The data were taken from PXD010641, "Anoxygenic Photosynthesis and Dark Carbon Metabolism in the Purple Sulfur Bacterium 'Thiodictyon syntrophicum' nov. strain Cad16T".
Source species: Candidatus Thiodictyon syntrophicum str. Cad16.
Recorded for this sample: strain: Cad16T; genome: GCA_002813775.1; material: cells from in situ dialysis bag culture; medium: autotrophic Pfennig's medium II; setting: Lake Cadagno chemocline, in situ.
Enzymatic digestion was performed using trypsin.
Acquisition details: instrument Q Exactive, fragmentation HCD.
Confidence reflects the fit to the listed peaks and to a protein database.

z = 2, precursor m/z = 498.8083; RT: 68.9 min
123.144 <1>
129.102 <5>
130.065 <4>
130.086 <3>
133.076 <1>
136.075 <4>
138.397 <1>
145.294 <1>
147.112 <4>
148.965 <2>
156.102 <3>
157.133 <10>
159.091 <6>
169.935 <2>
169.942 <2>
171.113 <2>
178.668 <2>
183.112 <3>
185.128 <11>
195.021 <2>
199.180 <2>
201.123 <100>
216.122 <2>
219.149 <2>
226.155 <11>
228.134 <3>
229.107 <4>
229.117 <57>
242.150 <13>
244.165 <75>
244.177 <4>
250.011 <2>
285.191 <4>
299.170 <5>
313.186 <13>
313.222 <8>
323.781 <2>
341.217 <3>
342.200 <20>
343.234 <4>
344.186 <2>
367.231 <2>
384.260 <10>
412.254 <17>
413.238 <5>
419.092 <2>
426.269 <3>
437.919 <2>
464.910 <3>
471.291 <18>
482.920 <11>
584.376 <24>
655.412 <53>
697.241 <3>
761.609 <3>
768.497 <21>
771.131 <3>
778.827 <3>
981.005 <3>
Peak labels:
* 147.112 = y1
* 244.165 = y2
* 343.234 = y3
* 471.291 = y5
* 584.376 = y6
* 655.412 = y7
* 768.497 = y8
* 229.117 = b2
* 342.200 = b3
* 413.238 = b4
* 129.102 = y1-H2O
* 130.086 = y1-NH3
* 226.155 = y2-H2O
* 201.123 = a2
* 157.133 = int(IA-CO)
* 171.113 = int(LG)
* 185.128 = int(IA)
* 228.134 = int(GAV)
* 242.150 = int(ALG)
* 313.186 = int(ALGA)
* 341.217 = int(LGAV)
Candidate: DLIALGAVPK
Certainty: high, 99%
Alternatives: nothing close
Mods: none
Formula: C46H81N11O13
Calculated mass: 995.6015 Da
Intensity explained: 77%
Bond coverage: 7 of 9
Taxon: Candidatus Thiodictyon
Order taken from the database: D1-L2, G6-A7